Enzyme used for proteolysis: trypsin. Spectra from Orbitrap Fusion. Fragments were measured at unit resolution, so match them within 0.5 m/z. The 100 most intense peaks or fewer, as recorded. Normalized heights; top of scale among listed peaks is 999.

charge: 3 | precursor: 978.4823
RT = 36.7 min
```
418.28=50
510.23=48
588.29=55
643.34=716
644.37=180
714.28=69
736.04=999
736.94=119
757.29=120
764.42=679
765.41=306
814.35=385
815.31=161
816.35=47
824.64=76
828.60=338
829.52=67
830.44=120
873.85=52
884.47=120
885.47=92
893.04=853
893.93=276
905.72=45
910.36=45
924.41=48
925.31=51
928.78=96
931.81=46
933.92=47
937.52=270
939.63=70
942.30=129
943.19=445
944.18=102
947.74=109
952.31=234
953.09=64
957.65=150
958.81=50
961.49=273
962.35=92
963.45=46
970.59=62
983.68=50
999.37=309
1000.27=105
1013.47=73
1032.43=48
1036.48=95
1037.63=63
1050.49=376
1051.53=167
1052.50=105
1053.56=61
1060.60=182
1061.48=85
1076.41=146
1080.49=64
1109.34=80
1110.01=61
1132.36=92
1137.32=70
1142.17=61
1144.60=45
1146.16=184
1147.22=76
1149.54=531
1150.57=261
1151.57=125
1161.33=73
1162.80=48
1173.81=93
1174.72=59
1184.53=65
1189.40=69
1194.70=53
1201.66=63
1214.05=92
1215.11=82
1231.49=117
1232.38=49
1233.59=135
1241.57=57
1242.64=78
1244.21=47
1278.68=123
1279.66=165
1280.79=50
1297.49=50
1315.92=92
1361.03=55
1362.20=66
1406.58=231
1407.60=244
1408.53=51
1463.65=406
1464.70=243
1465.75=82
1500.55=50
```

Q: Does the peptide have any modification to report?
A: Negative.

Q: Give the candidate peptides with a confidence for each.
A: VIFIDEGYIVEQGPPSEVFGNPQNER, probability 0.99

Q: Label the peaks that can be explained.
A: y3 at 418.28, b5 at 588.29, y5 at 643.34, y5 isotope at 644.37, y13^2 at 736.04, y6 at 757.29, y14^2 at 764.42, y7 at 814.35, y7 isotope at 815.31, y15^2 at 828.60, y16^2 at 893.04, b8 or b17^2 at 937.52, y17^2 at 942.30, y8 at 961.49, y8 isotope at 962.35, y18^2 at 999.37, b9-H2O at 1032.43, b9 at 1050.49, b9 isotope at 1051.53, y9 or b19^2 at 1060.60, y20^2 at 1109.34, b21^2 at 1146.16, b10 at 1149.54, b10 isotope at 1150.57, y21^2 at 1173.81, y10 at 1189.40, b22^2 at 1194.70, y22^2 at 1231.49, b11 at 1278.68, b24^2 at 1315.92, y24^2 at 1361.03, b12 at 1406.58, b12 isotope at 1407.60, b13 at 1463.65, b13 isotope at 1464.70